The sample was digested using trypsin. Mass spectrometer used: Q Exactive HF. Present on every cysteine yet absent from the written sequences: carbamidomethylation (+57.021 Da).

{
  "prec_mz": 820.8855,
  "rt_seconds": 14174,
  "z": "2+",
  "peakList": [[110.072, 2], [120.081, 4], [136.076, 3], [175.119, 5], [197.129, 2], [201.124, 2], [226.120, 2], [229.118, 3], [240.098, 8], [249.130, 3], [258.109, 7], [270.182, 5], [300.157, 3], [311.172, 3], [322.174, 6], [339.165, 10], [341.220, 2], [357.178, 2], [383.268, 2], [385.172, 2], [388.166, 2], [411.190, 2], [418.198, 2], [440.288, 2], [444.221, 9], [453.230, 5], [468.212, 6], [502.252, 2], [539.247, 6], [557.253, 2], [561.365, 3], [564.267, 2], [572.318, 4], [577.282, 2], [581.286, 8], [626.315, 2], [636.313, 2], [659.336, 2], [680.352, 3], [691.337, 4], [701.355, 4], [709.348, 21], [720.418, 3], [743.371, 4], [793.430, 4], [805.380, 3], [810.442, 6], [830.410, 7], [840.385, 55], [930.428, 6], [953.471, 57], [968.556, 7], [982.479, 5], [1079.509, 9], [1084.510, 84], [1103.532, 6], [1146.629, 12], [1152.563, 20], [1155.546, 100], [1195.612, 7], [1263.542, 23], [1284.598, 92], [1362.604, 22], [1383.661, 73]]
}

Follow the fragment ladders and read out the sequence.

At charge 2+, a precursor m/z of 820.8855 gives a neutral mass of 1639.756 Da.

y ions, from the C-terminus, starting at water plus a proton (19.018):
y1 175.119: +156.101 = R
y3 453.230: +278.111 = tentatively F + M, order unknown
y4 581.286: +128.056 = Q
y5 709.348: +128.062 = Q
y6 840.385: +131.037 = M
y7 953.471: +113.086 = L/I
y8 1084.510: +131.039 = M
y9 1155.546: +71.036 = A
y10 1284.598: +129.052 = E
y11 1383.661: +99.063 = V
From: last y ion; to: whole peptide (MH+); difference: 257.10 = tentatively A + W, or C(+57.02) + P, or E + Q, order unknown

b series, read from the N-terminus, starting from a proton (1.007):
b2 258.109: +257.102 = tentatively A + W, or C(+57.02) + P, or E + Q, order unknown
b3 357.178: +99.069 = V
b5 557.253: +200.075 = tentatively A + E, order unknown

Sequence with mass gaps: (257.102 Da)VEAMLMQQ(278.111 Da)R. L = Leu or Ile.

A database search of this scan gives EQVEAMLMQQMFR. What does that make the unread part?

257.102: EQ, 257.101 by calculation
278.111: MF, 278.109 by calculation
Its calculated mass is 1639.752 Da, and the precursor gives 1639.756.

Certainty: almost certain
Assignments: imm. F = 120.081 | y1 = 175.119 | int. VE-CO = 201.124 | int. VE = 229.118 | b2-H2O = 240.098 | b2 = 258.109 | int. VEA = 300.157 | b3-H2O = 339.165 | b3 = 357.178 | int. MQQ = 388.166 | y3 = 453.230 | b4-H2O = 468.212 | b5-H2O = 539.247 | b5 = 557.253 | y4-NH3 = 564.267 | y4 = 581.286 | y5 = 709.348 | y6 = 840.385 | y7 = 953.471 | y8 = 1084.510 | y9 = 1155.546 | y10 = 1284.598 | y11 = 1383.661